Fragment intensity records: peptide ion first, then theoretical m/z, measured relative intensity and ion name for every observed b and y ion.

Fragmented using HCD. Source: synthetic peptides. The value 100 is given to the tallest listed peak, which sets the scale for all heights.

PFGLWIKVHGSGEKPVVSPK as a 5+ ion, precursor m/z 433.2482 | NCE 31
peak 147.113 8 <y1>
peak 244.166 18 <y2>
peak 245.128 100 <b2>
peak 302.150 10 <b3>
peak 313.697 11 <y6++>
peak 331.198 12 <y3>
peak 360.211 3 <b9+++>
peak 415.234 10 <b4>
peak 430.266 12 <y4>
peak 470.777 4 <y9++>
peak 471.284 2 <b8++>
peak 483.612 5 <y14+++>
peak 514.293 4 <y10++>
peak 521.307 4 <y15+++>
peak 529.334 5 <y5>
peak 539.813 2 <b9++>
peak 542.803 5 <y11++>
peak 583.333 9 <y16+++>
peak 601.313 6 <b5>
peak 611.333 8 <y12++>
peak 611.345 8 <b17+++>
peak 611.840 6 <b11++>
peak 626.387 13 <y6>
peak 640.035 4 <y18+++>
peak 640.351 3 <b12++>
peak 640.356 3 <b18+++>
peak 660.867 5 <y13++>
peak 704.872 3 <b13++>
peak 714.397 2 <b6>
peak 724.915 5 <y14++>

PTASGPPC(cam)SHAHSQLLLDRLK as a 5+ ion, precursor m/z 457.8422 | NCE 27
peak 147.113 4 <y1>
peak 199.108 4 <b2>
peak 208.653 2 <y3++>
peak 270.145 2 <b3>
peak 322.708 2 <y5++>
peak 414.198 35 <b5>
peak 416.298 3 <y3>
peak 435.792 3 <y7++>
peak 506.623 6 <y13+++>
peak 510.237 8 <b15+++>
peak 511.251 3 <b6>
peak 531.325 5 <y4>
peak 559.967 13 <y14+++>
peak 592.318 100 <y15+++>
peak 608.304 2 <b7>
peak 611.867 4 <y10++>
peak 624.668 8 <y16+++>
peak 643.676 4 <y17+++>
peak 644.409 14 <y5>
peak 647.385 2 <y11++>
peak 672.686 7 <y18+++>
peak 715.915 4 <y12++>
peak 757.493 9 <y6>
peak 759.431 7 <y13++>
peak 839.446 7 <y14++>
peak 870.577 5 <y7>
peak 887.973 4 <y15++>

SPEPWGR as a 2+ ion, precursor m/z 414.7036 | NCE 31
peak 175.119 6 <y1>
peak 185.092 22 <b2>
peak 232.140 10 <y2>
peak 258.140 13 <y4++>
peak 314.135 7 <b3>
peak 371.188 9 <y6++>
peak 418.220 8 <y3>
peak 515.273 100 <y4>
peak 644.315 21 <y5>
peak 741.368 3 <y6>

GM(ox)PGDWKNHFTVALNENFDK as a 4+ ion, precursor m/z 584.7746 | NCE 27
peak 147.113 18 <y1>
peak 205.064 64 <b2>
peak 262.140 15 <y2>
peak 383.672 8 <y6++>
peak 409.208 24 <y3>
peak 440.214 6 <y7++>
peak 486.559 4 <b13+++>
peak 523.251 49 <y4>
peak 524.254 16 <b14+++>
peak 593.759 8 <b10++>
peak 644.282 12 <b11++>
peak 652.294 52 <y5>
peak 693.817 13 <b12++>
peak 711.345 69 <y18+++>
peak 729.335 82 <b13++>
peak 766.337 100 <y6>
peak 785.877 17 <b14++>
peak 842.899 10 <b15++>
peak 879.421 26 <y7>
peak 950.458 22 <y8>
peak 1049.526 8 <y9>
peak 1150.574 10 <y10>

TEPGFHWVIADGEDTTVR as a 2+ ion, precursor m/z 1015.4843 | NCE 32
peak 175.119 19 <y1>
peak 231.098 9 <b2>
peak 274.187 4 <y2>
peak 375.235 4 <y3>
peak 385.172 4 <b4>
peak 476.283 43 <y4>
peak 532.240 6 <b5>
peak 591.310 12 <y5>
peak 669.299 15 <b6>
peak 720.352 3 <y6>
peak 749.868 26 <y13++>
peak 777.374 79 <y7>
peak 823.402 4 <y14++>
peak 828.370 3 <b15++>
peak 855.378 17 <b7>
peak 892.401 22 <y8>
peak 900.439 100 <y16++>
peak 954.447 14 <b8>
peak 963.438 58 <y9>
peak 1067.531 8 <b9>
peak 1076.522 85 <y10>
peak 1138.568 3 <b10>
peak 1175.590 88 <y11>
peak 1253.595 5 <b11>
peak 1361.670 84 <y12>
peak 1498.729 23 <y13>
peak 1702.818 6 <y15>
peak 1799.871 4 <y16>

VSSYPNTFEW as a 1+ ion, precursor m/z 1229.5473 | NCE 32
peak 187.108 6 <b2>
peak 205.097 6 <y1>
peak 274.140 6 <b3>
peak 334.140 7 <y2>
peak 437.203 5 <b4>
peak 582.256 5 <y4>
peak 793.352 100 <y6>
peak 956.415 12 <y7>

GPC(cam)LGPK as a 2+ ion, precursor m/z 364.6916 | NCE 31
peak 147.113 15 <y1>
peak 155.081 31 <b2>
peak 244.166 42 <y2>
peak 301.187 79 <y3>
peak 315.112 26 <b3>
peak 336.181 48 <y6++>
peak 414.271 33 <y4>
peak 428.196 8 <b4>
peak 485.218 3 <b5>
peak 574.302 100 <y5>
peak 671.354 5 <y6>

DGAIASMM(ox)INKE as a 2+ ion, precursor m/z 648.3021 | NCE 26
peak 148.060 8 <y1>
peak 173.056 23 <b2>
peak 244.093 100 <b3>
peak 276.155 13 <y2>
peak 357.177 26 <b4>
peak 390.198 13 <y3>
peak 428.214 10 <b5>
peak 434.699 1 <y7++>
peak 470.217 2 <y8++>
peak 503.282 7 <y4>
peak 515.246 3 <b6>
peak 526.759 11 <y9++>
peak 562.278 1 <y10++>
peak 590.789 1 <y11++>
peak 646.286 2 <b7>
peak 650.318 8 <y5>
peak 781.358 11 <y6>
peak 793.322 4 <b8>
peak 868.390 48 <y7>
peak 906.406 2 <b9>
peak 939.427 86 <y8>
peak 1020.449 3 <b10>
peak 1052.511 17 <y9>
peak 1123.549 1 <y10>

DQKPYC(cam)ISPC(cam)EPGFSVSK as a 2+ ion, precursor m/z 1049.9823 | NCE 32
peak 147.113 7 <y1>
peak 234.145 30 <y2>
peak 244.093 50 <b2>
peak 333.213 12 <y3>
peak 372.188 6 <b3>
peak 420.245 23 <y4>
peak 469.241 4 <b4>
peak 624.335 4 <y6>
peak 632.304 7 <b5>
peak 721.388 100 <y7>
peak 792.334 6 <b6>
peak 850.430 8 <y8>
peak 864.392 21 <y15++>
peak 905.419 19 <b7>
peak 928.440 26 <y16++>
peak 992.451 24 <b8>
peak 992.469 24 <y17++>
peak 1010.461 7 <y9>
peak 1089.503 3 <b9>
peak 1107.514 84 <y10>
peak 1194.546 54 <y11>
peak 1307.630 18 <y12>
peak 1378.577 20 <b11>
peak 1467.661 17 <y13>
peak 1630.724 8 <y14>
peak 1727.777 69 <y15>
peak 1766.751 3 <b15>

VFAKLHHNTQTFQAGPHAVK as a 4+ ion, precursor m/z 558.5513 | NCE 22
peak 147.113 1 <y1>
peak 247.144 1 <b2>
peak 304.679 1 <y6++>
peak 317.218 1 <y3>
peak 340.198 1 <y7++>
peak 404.227 1 <y8++>
peak 426.563 1 <b11+++>
peak 474.264 1 <b8++>
peak 475.586 1 <b12+++>
peak 512.595 2 <y14+++>
peak 518.272 4 <b13+++>
peak 541.951 1 <b14+++>
peak 551.330 1 <y5>
peak 558.282 100 <y15+++>
peak 588.817 1 <b10++>
peak 608.352 3 <y6>
peak 638.996 1 <b17+++>
peak 639.341 5 <b11++>
peak 642.838 1 <y12++>
peak 662.354 6 <y18+++>
peak 662.675 7 <b18+++>
peak 679.389 4 <y7>
peak 695.697 2 <b19+++>
peak 699.860 1 <y13++>
peak 711.376 2 <y19+++>
peak 712.875 2 <b12++>
peak 776.905 2 <b13++>
peak 807.447 2 <y8>

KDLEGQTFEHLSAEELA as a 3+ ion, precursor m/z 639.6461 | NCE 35
peak 203.139 66 <y2>
peak 244.129 27 <b2>
peak 357.213 17 <b3>
peak 486.256 18 <b4>
peak 543.277 8 <b5>
peak 593.280 100 <b10++>
peak 649.822 40 <b11++>
peak 693.338 55 <b12++>
peak 728.857 38 <b13++>
peak 772.384 8 <b7>
peak 793.378 83 <b14++>
peak 857.900 58 <b15++>
peak 919.452 6 <b8>
peak 1048.495 29 <b9>
peak 1185.553 12 <b10>
peak 1298.638 5 <b11>

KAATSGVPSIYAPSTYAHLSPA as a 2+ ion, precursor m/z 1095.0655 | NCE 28
peak 187.108 6 <y2>
peak 271.176 4 <b3>
peak 274.140 2 <y3>
peak 372.224 5 <b4>
peak 459.256 7 <b5>
peak 516.278 5 <b6>
peak 524.283 11 <y5>
peak 595.320 5 <y6>
peak 615.346 95 <b7>
peak 712.399 2 <b8>
peak 758.383 3 <y7>
peak 787.896 3 <y15++>
peak 799.431 4 <b9>
peak 901.957 64 <b18++>
peak 912.515 14 <b10>
peak 958.499 59 <b19++>
peak 1002.015 100 <b20++>
peak 1043.516 20 <y10>
peak 1050.542 4 <b21++>
peak 1075.578 9 <b11>
peak 1114.553 9 <y11>
peak 1146.615 19 <b12>
peak 1277.616 6 <y12>
peak 1574.785 11 <y15>

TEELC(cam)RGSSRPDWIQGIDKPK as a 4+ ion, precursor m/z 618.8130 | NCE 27
peak 147.113 4 <y1>
peak 186.634 2 <y3++>
peak 231.098 26 <b2>
peak 244.166 9 <y2>
peak 329.200 6 <y6++>
peak 360.140 4 <b3>
peak 372.261 4 <y3>
peak 393.229 7 <y7++>
peak 487.287 10 <y4>
peak 525.572 7 <b13+++>
peak 605.953 8 <b15+++>
peak 657.393 47 <y6>
peak 667.343 11 <y17+++>
peak 694.815 9 <b12++>
peak 705.037 12 <y18+++>
peak 748.051 100 <y19+++>
peak 785.452 15 <y7>
peak 787.854 62 <b13++>
peak 789.356 7 <b6>
peak 791.066 19 <y20+++>
peak 844.396 44 <b14++>
peak 908.426 10 <b15++>
peak 936.937 7 <b16++>
peak 1050.992 5 <b18++>